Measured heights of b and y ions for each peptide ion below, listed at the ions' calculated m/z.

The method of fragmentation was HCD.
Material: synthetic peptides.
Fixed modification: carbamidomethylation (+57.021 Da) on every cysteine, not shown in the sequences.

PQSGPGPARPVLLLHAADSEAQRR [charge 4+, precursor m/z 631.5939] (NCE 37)
175.12(30) (y1+), 226.12(3) (b2+), 265.66(5) (y4++), 373.70(22) (y6++), 380.86(12) (y10+++), 418.55(5) (y11+++), 424.72(18) (b9++), 456.24(3) (y12+++), 466.73(6) (y8++), 467.22(3) (b5+),
473.25(21) (b10++), 493.94(7) (y13+++), 502.25(23) (y9++), 522.78(9) (b11++), 530.32(8) (y4+), 559.31(9) (y15+++), 570.78(59) (y10++), 579.32(6) (b12++), 627.32(49) (y11++), 659.36(2) (y5+),
683.86(54) (y12++), 740.40(72) (y13++), 746.39(30) (y6+), 789.94(29) (y14++), 838.47(100) (y15++), 848.44(73) (b9+), 861.42(3) (y7+), 932.45(5) (y8+), 945.49(2) (b10+), 952.03(2) (y17++),
1003.49(7) (y9+), 1044.56(10) (b11+), 1140.55(4) (y10+), 1157.64(4) (b12+), 1253.63(2) (y11+), 1270.73(2) (b13+), 1383.81(1) (b14+)

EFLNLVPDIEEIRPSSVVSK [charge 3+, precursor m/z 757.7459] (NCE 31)
147.11(3) (y1+), 234.14(5) (y2+), 277.12(12) (b2+), 390.20(3) (b3+), 504.25(3) (b4+), 617.33(4) (b5+), 672.38(5) (y12++), 729.89(2) (y13++), 778.42(100) (y14++), 827.95(30) (y15++),
884.50(8) (y16++), 941.52(9) (y17++), 998.06(3) (y18++), 1555.83(7) (y14+)

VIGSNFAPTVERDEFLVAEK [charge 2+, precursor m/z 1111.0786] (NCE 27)
147.11(20) (y1+), 213.16(10) (b2+), 276.16(36) (y2+), 347.19(100) (y3+), 446.26(44) (y4+), 471.26(9) (b5+), 559.34(13) (y5+), 618.32(14) (y10++), 618.32(14) (b6+), 689.36(29) (b7+),
706.41(21) (y6+), 766.90(17) (y13++), 802.42(14) (y14++), 831.91(31) (b15++), 835.46(18) (y7+), 888.45(28) (b16++), 932.98(11) (y16++), 937.99(18) (b17++), 973.50(14) (b18++), 976.49(9) (y17++),
1005.00(65) (y18++), 1038.03(13) (b19++), 1061.54(21) (y19++), 1106.58(8) (y9+), 1115.57(9) (b11+), 1235.63(14) (y10+), 1386.70(26) (b13+), 1515.74(15) (b14+), 1532.80(84) (y13+), 1603.83(21) (y14+),
1662.81(16) (b15+), 1750.90(9) (y15+), 1775.90(19) (b16+), 1874.96(34) (b17+)

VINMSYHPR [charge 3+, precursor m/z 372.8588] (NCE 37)
175.12(37) (y1+), 205.12(8) (y3++), 213.16(4) (b2+), 272.17(100) (y2+), 286.65(2) (y4++), 327.20(1) (b3+), 330.17(3) (y5++), 395.69(1) (y6++), 409.23(29) (y3+), 572.29(30) (y4+),
659.33(70) (y5+), 790.37(19) (y6+), 904.41(13) (y7+)

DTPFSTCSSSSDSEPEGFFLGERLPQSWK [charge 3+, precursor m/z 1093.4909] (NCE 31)
147.11(20) (y1+), 217.08(17) (b2+), 333.19(30) (y2+), 420.22(41) (y3+), 461.20(18) (b4+), 550.80(13) (y9++), 607.34(7) (y10++), 645.34(54) (y5+), 680.87(9) (y11++), 758.42(12) (y6+),
782.92(17) (y13++), 895.96(100) (y15++), 914.52(25) (y7+), 960.49(15) (y16++), 1004.00(42) (y17++), 1043.56(7) (y8+), 1061.52(30) (y18++), 1100.58(61) (y9+), 1105.03(31) (y19++), 1148.55(41) (y20++),
1192.06(36) (y21++), 1213.67(26) (y10+), 1235.58(34) (y22++), 1272.47(14) (b12+), 1315.59(29) (y23++), 1360.74(27) (y11+), 1366.10(40) (b25++), 1366.12(40) (y24++), 1409.63(37) (y25++), 1507.81(10) (y12+),
1531.70(10) (y27++), 1564.83(26) (y13+), 1790.92(55) (y15+), 1919.96(8) (y16+)

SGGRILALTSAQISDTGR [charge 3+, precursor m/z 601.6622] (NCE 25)
145.06(1) (b2+), 175.12(3) (y1+), 232.14(3) (y2+), 268.13(1) (y5++), 324.67(3) (y6++), 328.20(2) (b7++), 333.19(14) (y3+), 358.18(1) (b4+), 384.74(8) (b8++), 388.70(7) (y7++),
424.22(5) (y8++), 435.26(13) (b9++), 448.22(16) (y4+), 467.73(3) (y9++), 471.27(1) (b5+), 478.78(6) (b10++), 514.30(9) (b11++), 518.26(3) (y10++), 535.25(100) (y5+), 574.80(1) (y11++),
578.33(24) (b12++), 584.35(8) (b6+), 634.87(10) (b13++), 648.33(62) (y6+), 655.39(18) (b7+), 678.39(3) (b14++), 768.47(27) (b8+), 776.39(39) (y7+), 847.43(11) (y8+), 869.52(16) (b9+),
934.46(11) (y9+), 956.55(9) (b10+), 1027.59(11) (b11+), 1035.51(4) (y10+), 1155.65(12) (b12+)

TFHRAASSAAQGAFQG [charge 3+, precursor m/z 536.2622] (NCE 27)
204.10(12) (y2+), 351.17(5) (y3+), 386.18(3) (b3+), 429.71(4) (b8++), 465.23(13) (b9++), 500.75(15) (b10++), 564.78(28) (b11++), 593.29(100) (b12++), 628.81(61) (b13++), 684.36(2) (b6+),
702.34(7) (b14++), 749.36(2) (y8+), 929.46(4) (b9+), 1000.50(7) (b10+), 1256.61(3) (b13+)